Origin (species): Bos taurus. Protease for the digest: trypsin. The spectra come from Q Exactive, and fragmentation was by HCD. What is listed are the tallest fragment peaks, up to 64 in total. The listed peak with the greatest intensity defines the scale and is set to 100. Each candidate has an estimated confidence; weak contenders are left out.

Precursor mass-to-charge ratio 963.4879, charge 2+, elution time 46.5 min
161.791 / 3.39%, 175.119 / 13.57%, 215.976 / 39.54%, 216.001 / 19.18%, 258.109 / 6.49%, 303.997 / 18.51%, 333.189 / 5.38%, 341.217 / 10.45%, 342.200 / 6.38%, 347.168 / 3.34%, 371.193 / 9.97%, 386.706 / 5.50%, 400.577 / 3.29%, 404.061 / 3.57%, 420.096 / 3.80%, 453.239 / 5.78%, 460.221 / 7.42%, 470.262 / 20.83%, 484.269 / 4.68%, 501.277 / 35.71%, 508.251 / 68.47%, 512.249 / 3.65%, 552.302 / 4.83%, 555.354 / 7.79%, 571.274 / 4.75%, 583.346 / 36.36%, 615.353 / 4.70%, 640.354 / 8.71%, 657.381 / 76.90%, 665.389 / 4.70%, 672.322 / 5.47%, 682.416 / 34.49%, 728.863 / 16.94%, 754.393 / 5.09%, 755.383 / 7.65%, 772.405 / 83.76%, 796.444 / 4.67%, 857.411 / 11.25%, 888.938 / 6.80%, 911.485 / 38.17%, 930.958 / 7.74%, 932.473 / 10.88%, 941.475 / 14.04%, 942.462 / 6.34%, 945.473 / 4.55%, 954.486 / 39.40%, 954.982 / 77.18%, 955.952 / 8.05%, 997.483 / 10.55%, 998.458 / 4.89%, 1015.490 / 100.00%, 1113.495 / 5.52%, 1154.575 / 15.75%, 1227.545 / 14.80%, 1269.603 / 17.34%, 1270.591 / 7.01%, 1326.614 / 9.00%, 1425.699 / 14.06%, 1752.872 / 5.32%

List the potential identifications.
  VLQELVNDGADDRPAGTR	very high, 99%

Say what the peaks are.
1015.490 y10
772.405 y7
954.982 prec-17^2+
657.381 y6
508.251 y10^2+
954.486 prec-18^2+
911.485 b8
583.346 b5
501.277 y5
682.416 b6
470.262 b4
1269.603 b12
728.863 y14^2+
1154.575 b11
1227.545 y12-17
1425.699 b13
175.119 y1
857.411 y16^2+
997.483 y10-18
341.217 b3
371.193 internal LQE
1326.614 y13-17
640.354 y6-17
555.354 a5
755.383 y7-17
258.109 internal QE
453.239 b4-17
1113.495 y11-17
672.322 y13^2+
333.189 y3
754.393 y7-18
998.458 y10-17
665.389 b6-17

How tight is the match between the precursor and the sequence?
m/z (calc) = 963.4874; error = +0.5 ppm.